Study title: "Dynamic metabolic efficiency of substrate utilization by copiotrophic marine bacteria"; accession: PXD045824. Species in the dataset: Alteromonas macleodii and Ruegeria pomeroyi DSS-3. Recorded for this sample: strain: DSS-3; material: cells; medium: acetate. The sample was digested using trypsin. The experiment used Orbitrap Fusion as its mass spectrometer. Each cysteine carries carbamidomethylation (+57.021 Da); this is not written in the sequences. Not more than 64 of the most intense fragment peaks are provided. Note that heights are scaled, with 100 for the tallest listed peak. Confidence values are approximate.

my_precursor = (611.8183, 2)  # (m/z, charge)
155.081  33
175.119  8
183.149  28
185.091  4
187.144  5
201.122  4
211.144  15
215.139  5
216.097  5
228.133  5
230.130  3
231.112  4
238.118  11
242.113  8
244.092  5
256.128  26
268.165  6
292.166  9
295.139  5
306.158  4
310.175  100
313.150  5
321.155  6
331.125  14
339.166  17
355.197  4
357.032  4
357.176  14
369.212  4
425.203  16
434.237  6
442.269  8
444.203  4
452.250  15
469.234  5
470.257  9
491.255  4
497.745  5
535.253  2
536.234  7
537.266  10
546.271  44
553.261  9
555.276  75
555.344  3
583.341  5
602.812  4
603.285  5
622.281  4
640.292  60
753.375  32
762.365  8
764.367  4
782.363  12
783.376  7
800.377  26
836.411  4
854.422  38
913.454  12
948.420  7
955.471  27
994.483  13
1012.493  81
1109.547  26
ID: LPGTTISQDYK, probability 0.99
PTMs: none
Molecular formula: C54H87N13O19
Precursor error: -1.7 ppm
Species: Ruegeria pomeroyi
Measured neutral mass: 1221.622 Da
Peaks accounted for:
internal PG: 155.081
a2+: 183.149
internal TI-CO: 187.144
internal IS: 201.122
b2+: 211.144
internal TI: 215.139
internal SQ: 216.097
internal PGT-H2O: 238.118
internal QD: 244.092
internal PGT: 256.128
b3+: 268.165
y2-H2O+: 292.166
y2+: 310.175
internal SQD: 331.125
internal PGTT: 357.176
b4+: 369.212
y3+: 425.203
b5-H2O+: 452.250
y8-H2O++: 469.234
b5+: 470.257
y9-H2O++: 497.745
y4-H2O+: 535.253
y4-NH3+: 536.234
y10-H2O++: 546.271
y4+: 553.261
y10++: 555.276
b6+: 583.341
precursor-H2O++: 602.812
y5-H2O+: 622.281
y5+: 640.292
y6+: 753.375
y7-H2O+: 836.411
y7+: 854.422
b9+: 913.454
y8+: 955.471
y9-H2O+: 994.483
y9+: 1012.493
y10+: 1109.547